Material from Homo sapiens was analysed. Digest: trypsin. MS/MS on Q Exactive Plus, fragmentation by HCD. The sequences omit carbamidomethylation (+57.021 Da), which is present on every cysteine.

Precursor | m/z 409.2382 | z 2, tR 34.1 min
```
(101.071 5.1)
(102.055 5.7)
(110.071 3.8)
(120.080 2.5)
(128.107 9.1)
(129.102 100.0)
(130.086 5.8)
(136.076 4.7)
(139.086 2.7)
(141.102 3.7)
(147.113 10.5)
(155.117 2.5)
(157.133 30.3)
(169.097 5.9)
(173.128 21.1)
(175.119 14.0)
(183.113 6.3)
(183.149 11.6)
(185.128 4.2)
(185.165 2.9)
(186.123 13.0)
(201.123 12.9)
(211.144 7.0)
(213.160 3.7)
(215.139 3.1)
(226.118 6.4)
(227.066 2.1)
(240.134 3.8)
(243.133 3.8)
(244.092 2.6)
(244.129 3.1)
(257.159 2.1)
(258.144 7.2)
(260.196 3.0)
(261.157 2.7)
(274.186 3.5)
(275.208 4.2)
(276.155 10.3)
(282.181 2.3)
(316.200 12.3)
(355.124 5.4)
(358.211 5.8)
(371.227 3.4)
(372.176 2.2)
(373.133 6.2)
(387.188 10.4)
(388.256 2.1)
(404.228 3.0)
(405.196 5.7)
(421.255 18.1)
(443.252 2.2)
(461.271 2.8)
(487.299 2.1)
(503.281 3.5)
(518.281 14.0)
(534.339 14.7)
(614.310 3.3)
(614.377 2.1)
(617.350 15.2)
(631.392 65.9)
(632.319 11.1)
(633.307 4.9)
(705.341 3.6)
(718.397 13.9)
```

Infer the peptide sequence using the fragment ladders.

With m/z 409.2382 and charge 2+, the precursor has a neutral mass of 816.462 Da.

Start at 19.018 (water plus a proton) and follow the y series from the C-terminus:
y1 147.113: +128.095 = K
y2 276.155: +129.042 = E
y3 405.196: +129.041 = E
y4 518.281: +113.085 = L/I
y5 617.350: +99.069 = V
y6 718.397: +101.047 = T
Beyond the last y ion, up to the whole peptide (MH+): 99.07 = V

The peptide in the match is VTVLEEK, at 816.459 Da by calculation. The ladders do not distinguish L from I.

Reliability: 99%
Assignments: y1 (147.113); y2 (276.155); y3 (405.196); y4 (518.281); y5 (617.350); y6 (718.397); b2 (201.123); y1-H2O (129.102); y1-NH3 (130.086); y2-H2O (258.144); y3-H2O (387.188); b2-H2O (183.113); b3-H2O (282.181); a2 (173.128); int LEE (372.176); int TVLE (443.252); imm(E) (102.055)